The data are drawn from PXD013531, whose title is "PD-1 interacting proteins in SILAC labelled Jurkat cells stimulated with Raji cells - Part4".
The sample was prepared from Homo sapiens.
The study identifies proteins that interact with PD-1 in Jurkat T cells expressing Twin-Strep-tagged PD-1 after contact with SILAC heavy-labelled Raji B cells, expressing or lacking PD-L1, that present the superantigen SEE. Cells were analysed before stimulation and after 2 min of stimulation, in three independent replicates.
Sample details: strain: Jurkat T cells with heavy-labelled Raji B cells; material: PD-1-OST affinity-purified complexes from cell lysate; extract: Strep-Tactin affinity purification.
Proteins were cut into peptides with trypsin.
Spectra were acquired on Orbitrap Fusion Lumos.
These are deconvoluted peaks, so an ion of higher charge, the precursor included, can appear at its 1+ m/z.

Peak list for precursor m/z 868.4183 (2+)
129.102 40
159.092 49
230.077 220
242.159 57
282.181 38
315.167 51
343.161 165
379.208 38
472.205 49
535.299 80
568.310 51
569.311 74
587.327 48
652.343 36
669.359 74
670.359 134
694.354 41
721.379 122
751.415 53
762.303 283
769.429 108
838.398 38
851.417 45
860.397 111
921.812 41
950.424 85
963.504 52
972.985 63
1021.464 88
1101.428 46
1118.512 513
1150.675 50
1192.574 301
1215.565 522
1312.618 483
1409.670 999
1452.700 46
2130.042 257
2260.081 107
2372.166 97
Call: SLGGNDELSATFLEM[+15.9949]K[+8.0142]
Confidence: about even, 60%
Fragment annotation:
  315.167 b4
  1192.574 b12